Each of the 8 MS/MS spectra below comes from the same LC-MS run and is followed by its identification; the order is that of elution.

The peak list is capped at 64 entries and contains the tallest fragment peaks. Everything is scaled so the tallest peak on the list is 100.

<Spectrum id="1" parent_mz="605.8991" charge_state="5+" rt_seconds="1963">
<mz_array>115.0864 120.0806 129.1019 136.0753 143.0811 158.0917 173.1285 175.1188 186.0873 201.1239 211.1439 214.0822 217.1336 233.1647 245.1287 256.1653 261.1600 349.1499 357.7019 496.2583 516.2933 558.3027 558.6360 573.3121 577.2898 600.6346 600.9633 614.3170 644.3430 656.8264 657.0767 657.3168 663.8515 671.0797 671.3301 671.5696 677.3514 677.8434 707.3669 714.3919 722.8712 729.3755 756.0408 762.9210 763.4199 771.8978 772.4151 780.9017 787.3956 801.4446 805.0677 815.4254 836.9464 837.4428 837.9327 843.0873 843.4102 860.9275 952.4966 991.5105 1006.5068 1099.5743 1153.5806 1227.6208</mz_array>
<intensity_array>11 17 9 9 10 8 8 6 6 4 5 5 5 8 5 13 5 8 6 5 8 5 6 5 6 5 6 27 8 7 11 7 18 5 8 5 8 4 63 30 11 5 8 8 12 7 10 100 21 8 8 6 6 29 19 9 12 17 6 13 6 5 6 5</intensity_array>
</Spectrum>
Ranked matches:
1. GSSLGPNFDEDHVKEAEEALQKAGINNR	90%
Elemental formula: C127H201N39O47; Mass error: +1.8 ppm; Bond coverage: 9 of 27
Annotated peaks: 707.3669 is y13++; 120.0806 is imm. F; 843.0873 is y22+++; 644.3430 is y6; 516.2933 is y4; 158.0917 is y1-NH3; 805.0677 is y21+++; 756.0408 is y20+++; 771.8978 is y14++; 175.1188 is y1; 573.3121 is y5; 214.0822 is b3-H2O

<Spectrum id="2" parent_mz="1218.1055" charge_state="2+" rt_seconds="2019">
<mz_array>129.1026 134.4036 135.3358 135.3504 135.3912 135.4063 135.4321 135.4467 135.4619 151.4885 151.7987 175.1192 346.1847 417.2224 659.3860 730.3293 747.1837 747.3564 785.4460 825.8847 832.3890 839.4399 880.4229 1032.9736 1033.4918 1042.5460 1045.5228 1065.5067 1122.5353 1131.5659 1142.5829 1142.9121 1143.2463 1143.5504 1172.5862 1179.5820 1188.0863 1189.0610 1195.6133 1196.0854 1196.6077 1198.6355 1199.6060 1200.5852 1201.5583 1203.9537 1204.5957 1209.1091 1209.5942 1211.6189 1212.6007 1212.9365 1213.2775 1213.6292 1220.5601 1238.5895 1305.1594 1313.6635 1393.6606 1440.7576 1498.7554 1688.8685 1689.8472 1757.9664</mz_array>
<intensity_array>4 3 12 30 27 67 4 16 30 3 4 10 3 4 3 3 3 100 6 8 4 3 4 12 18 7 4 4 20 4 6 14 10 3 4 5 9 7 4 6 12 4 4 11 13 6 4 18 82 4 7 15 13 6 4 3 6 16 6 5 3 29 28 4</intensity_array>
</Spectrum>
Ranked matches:
1. KLELTAEQERDFLDAMQAGNR	90%
Elemental formula: C102H167N31O36S; Mass error: +2.2 ppm; Bond coverage: 9 of 20
Annotated peaks: 747.3564 is y7; 1209.5942 is precursor-NH3++; 1688.8685 is b14; 1122.5353 is y10; 1209.1091 is precursor-H2O++; 1313.6635 is b11; 1032.9736 is y18++; 175.1192 is y1; 825.8847 is y14++; 1042.5460 is b9; 785.4460 is b7; 1393.6606 is y12; 1045.5228 is b18++; 1220.5601 is y11-NH3; 1198.6355 is b10; 1065.5067 is b19-NH3++; 417.2224 is y4; 346.1847 is y3; 730.3293 is y7-NH3

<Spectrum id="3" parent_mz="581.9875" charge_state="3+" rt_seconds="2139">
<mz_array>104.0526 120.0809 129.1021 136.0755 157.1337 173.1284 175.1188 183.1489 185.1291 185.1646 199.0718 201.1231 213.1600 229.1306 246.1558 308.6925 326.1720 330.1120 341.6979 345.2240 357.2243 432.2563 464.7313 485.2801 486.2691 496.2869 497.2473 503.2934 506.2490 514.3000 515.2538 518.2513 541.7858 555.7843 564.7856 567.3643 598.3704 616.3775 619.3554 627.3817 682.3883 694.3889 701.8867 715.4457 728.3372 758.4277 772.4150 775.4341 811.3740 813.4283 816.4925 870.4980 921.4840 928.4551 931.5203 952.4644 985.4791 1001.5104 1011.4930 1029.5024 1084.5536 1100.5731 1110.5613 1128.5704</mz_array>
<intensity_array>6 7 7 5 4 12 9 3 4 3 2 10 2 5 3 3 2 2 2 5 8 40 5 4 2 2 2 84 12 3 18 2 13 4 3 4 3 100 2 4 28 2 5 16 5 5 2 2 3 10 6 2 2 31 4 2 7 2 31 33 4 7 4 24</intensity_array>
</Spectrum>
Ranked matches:
1. TVRPLDMDTVIASVAR	99%
Elemental formula: C74H130N22O24S; Mass error: +3.3 ppm; Bond coverage: 13 of 15
Annotated peaks: 616.3775 is y6; 503.2934 is y5; 432.2563 is y4; 1029.5024 is b9; 1011.4930 is b9-H2O; 928.4551 is b8; 682.3883 is b6; 1128.5704 is b10; 515.2538 is b9++; 715.4457 is y7; 506.2490 is b9-H2O++; 173.1284 is a2; 813.4283 is b7; 201.1231 is b2; 175.1188 is y1; 357.2243 is b3; 1100.5731 is a10; 816.4925 is y8; 104.0526 is imm. M; 464.7313 is b8++; 345.2240 is y3; 229.1306 is y2-NH3; 931.5203 is y9; 1110.5613 is b10-H2O; 555.7843 is b10-H2O++; 185.1291 is internal IA; 567.3643 is b5; 485.2801 is y5-H2O; 157.1337 is internal IA-CO; 185.1646 is internal VI-CO; 246.1558 is y2; 564.7856 is b10++; 598.3704 is y6-H2O; 308.6925 is y6++; 1001.5104 is a9; 486.2691 is y5-NH3; 772.4150 is y14++; 326.1720 is internal PLD; 213.1600 is internal VI; 341.6979 is b6++

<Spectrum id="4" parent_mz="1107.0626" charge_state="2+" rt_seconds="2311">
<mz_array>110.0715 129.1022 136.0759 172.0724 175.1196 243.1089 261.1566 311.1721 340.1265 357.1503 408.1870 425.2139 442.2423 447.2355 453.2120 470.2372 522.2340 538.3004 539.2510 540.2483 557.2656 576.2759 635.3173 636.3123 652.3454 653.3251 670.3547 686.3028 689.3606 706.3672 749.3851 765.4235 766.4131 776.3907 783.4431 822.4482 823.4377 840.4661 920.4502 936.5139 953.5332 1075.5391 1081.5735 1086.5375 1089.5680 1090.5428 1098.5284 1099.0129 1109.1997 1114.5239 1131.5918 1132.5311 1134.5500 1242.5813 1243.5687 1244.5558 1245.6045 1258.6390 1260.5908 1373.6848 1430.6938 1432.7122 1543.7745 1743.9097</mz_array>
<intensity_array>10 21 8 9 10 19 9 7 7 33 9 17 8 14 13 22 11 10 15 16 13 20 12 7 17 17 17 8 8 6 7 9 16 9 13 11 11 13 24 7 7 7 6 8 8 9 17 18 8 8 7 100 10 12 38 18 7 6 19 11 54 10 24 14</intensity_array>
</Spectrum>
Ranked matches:
1. NGANISLLGIQPDGSSIEWNK	99%
Elemental formula: C96H153N27O33; Mass error: -0.8 ppm; Bond coverage: 16 of 20
Annotated peaks: 1132.5311 is y10; 1430.6938 is y13; 1243.5687 is y11-NH3; 357.1503 is b4; 920.4502 is y8; 1543.7745 is y14; 470.2372 is b5; 129.1022 is y1-H2O; 576.2759 is y4; 1260.5908 is y11; 243.1089 is b3; 653.3251 is b7-NH3; 670.3547 is b7; 652.3454 is b7-H2O; 766.4131 is b8-NH3; 540.2483 is b6-NH3; 539.2510 is b6-H2O; 447.2355 is y3; 1743.9097 is y16; 783.4431 is b8; 453.2120 is b5-NH3; 840.4661 is b9; 557.2656 is b6; 1242.5813 is y11-H2O; 1373.6848 is y12; 823.4377 is b9-NH3; 822.4482 is b9-H2O; 261.1566 is y2; 776.3907 is y6; 172.0724 is b2; 765.4235 is b8-H2O; 1114.5239 is y10-H2O; 689.3606 is y5; 442.2423 is a5; 340.1265 is b4-NH3; 953.5332 is b10; 936.5139 is b10-NH3

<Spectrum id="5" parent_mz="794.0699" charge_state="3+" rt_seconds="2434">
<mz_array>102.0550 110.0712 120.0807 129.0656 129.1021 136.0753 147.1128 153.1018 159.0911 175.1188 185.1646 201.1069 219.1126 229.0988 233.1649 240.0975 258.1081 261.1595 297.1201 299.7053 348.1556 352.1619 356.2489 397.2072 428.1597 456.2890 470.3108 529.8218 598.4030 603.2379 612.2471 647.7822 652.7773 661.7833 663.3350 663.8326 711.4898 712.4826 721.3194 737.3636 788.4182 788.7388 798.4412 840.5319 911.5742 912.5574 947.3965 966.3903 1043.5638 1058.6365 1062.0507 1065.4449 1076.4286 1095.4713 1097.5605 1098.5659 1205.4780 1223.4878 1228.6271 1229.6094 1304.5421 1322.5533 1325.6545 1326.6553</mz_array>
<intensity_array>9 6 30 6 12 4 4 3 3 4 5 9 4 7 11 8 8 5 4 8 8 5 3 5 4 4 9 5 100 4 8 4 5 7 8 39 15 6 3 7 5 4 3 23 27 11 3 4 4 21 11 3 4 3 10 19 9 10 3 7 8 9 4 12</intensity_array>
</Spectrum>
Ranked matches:
1. EQGMEDKFEEVFAEIPVVRK	90%
Elemental formula: C106H166N26O34S; Mass error: +4.1 ppm; Bond coverage: 8 of 19
Annotated peaks: 598.4030 is y5; 120.0807 is imm. F; 911.5742 is y8; 840.5319 is y7; 1058.6365 is y9; 711.4898 is y6; 129.1021 is y1-H2O; 1062.0507 is y18++; 1223.4878 is b10; 1205.4780 is b10-H2O; 1322.5533 is b11; 102.0550 is a1; 612.2471 is b10++; 348.1556 is internal FAE; 299.7053 is y5++; 1304.5421 is b11-H2O; 240.0975 is b2-H2O; 258.1081 is b2; 661.7833 is b11++; 529.8218 is y9++; 652.7773 is b11-H2O++; 603.2379 is b10-H2O++; 219.1126 is internal FA; 1076.4286 is b9-H2O; 297.1201 is b3-H2O; 147.1128 is y1; 456.2890 is y8++; 428.1597 is b4-H2O; 356.2489 is y6++; 947.3965 is b8-H2O

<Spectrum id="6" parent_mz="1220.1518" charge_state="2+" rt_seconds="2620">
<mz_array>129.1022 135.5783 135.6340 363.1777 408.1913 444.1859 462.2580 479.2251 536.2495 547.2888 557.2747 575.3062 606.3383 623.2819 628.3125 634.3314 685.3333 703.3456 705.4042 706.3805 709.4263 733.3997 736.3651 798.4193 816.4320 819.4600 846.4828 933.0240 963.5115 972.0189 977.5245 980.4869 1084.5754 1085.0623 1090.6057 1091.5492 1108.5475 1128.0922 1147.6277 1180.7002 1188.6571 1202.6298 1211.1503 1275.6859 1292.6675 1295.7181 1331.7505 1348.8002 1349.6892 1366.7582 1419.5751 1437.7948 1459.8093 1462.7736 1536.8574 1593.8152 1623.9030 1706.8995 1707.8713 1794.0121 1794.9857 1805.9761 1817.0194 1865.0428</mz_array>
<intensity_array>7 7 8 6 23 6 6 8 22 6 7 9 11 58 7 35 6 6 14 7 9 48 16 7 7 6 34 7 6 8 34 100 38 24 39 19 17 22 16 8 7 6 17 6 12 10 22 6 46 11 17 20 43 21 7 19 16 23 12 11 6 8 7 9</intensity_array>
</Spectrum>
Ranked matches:
1. TMATGIAGLSVAADSLSAIKYATVK	90%
Elemental formula: C107H183N27O35S; Mass error: -8.2 ppm; Bond coverage: 10 of 24
Annotated peaks: 1437.7948 is y14; 1211.1503 is precursor-H2O++; 1623.9030 is y16; 1366.7582 is y13; 1794.0121 is y18; 1295.7181 is y12; 1865.0428 is y19; 709.4263 is y6; 1180.7002 is y11; 1536.8574 is y15; 628.3125 is b7-H2O; 816.4320 is b9; 933.0240 is y19++; 129.1022 is y1-H2O; 798.4193 is b9-H2O; 557.2747 is b6-H2O; 685.3333 is b8-H2O; 703.3456 is b8; 444.1859 is b5-H2O

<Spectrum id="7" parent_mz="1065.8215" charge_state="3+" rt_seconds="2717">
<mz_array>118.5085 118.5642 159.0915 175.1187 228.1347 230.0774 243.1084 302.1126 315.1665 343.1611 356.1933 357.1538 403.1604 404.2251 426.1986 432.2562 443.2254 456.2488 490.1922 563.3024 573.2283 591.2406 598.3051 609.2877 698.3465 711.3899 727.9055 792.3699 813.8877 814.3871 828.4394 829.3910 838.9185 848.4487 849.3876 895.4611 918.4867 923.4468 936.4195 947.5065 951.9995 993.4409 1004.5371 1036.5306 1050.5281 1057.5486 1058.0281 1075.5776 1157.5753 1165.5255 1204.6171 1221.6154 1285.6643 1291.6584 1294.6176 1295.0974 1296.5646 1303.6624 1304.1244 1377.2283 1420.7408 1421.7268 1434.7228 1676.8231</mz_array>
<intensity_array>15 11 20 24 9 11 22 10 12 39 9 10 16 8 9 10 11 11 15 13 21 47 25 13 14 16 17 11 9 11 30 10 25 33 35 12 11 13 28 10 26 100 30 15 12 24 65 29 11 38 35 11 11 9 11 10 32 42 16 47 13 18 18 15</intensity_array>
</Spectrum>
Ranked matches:
1. STWDTPGPDLESLNLSSVMTAGSGNDMSAVR	90%
Elemental formula: C132H211N37O51S2; Mass error: -2.2 ppm; Bond coverage: 11 of 30
Annotated peaks: 993.4409 is y10; 591.2406 is b5; 1165.5255 is y12; 849.3876 is y8; 1296.5646 is y13; 936.4195 is y9; 175.1187 is y1; 573.2283 is b5-H2O; 159.0915 is imm. W; 403.1604 is internal TWD; 490.1922 is b4; 563.3024 is y5; 609.2877 is internal PGPDLE; 315.1665 is internal SLN; 792.3699 is y7; 432.2562 is y4; 357.1538 is b3-H2O
Another precursor seems to contribute: GANLSPSAQNDLEVAKIMALIPDKDWNGVK, 3+, precursor 1065.56. Ions: 243.1084 is b3; 356.1933 is b4; 443.2254 is b5; 698.3465 is b8

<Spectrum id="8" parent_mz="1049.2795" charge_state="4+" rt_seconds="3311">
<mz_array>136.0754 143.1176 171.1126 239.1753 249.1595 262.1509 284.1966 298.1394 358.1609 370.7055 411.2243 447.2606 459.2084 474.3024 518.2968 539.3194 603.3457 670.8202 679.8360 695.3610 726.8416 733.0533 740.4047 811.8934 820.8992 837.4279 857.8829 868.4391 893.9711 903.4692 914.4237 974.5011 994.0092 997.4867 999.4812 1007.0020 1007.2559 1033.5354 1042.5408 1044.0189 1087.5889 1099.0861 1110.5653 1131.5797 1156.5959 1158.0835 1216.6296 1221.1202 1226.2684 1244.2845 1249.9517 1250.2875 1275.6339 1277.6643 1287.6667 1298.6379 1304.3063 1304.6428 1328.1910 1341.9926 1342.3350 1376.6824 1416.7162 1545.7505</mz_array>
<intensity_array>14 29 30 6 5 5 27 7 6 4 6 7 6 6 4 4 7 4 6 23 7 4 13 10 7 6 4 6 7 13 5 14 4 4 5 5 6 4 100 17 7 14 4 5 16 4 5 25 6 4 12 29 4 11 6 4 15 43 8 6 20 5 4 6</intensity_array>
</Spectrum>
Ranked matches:
1. AVIYADNDRLGSTYTIEDIPAELKEEAELAYHELVSR	99%
Elemental formula: C185H289N47O64; Mass error: +2.0 ppm; Bond coverage: 27 of 36
Annotated peaks: 1042.5408 is y18++; 1304.6428 is y34+++ isotope; 171.1126 is b2; 143.1176 is a2; 1250.2875 is y33+++ isotope; 284.1966 is b3; 1221.1202 is y21++; 695.3610 is y18+++; 1342.3350 is y35+++ isotope; 1156.5959 is y20++; 1304.3063 is y34+++; 1099.0861 is y19++; 136.0754 is imm. Y; 974.5011 is y8; 740.4047 is y6; 903.4692 is y7; 1249.9517 is y33+++; 1277.6643 is y22++; 811.8934 is b15-H2O++; 1328.1910 is y23++; 298.1394 is internal PAE; 893.9711 is y15++; 603.3457 is y5; 1087.5889 is y9; 820.8992 is b15++; 447.2606 is b4; 1226.2684 is y32+++; 459.2084 is internal TIED; 411.2243 is internal IPAE; 837.4279 is y14++; 679.8360 is b13-H2O++; 868.4391 is b16-H2O++; 358.1609 is internal IED; 1545.7505 is y13; 1287.6667 is y11; 474.3024 is y4; 1341.9926 is y35+++; 1376.6824 is b13; 1216.6296 is y10; 999.4812 is b18++; 1131.5797 is b10; 262.1509 is y2; 518.2968 is b5; 1416.7162 is y12; 539.3194 is internal PAELK; 1275.6339 is b12; 1033.5354 is y18-H2O++; 733.0533 is y19+++; 370.7055 is y6++; 994.0092 is y17++

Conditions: Species sampled: Akkermansia muciniphila ATCC BAA-835. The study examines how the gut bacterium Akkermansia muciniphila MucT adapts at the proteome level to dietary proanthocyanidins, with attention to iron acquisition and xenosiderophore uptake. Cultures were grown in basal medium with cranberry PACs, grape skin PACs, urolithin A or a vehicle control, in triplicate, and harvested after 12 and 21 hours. Sample details: strain: MucT (ATCC BAA-835); material: cells; medium: basal medium; treatment: vehicle control; time: 21 h. Protein cleavage by trypsin. Spectra were recorded on Orbitrap Exploris 480 using HCD fragmentation.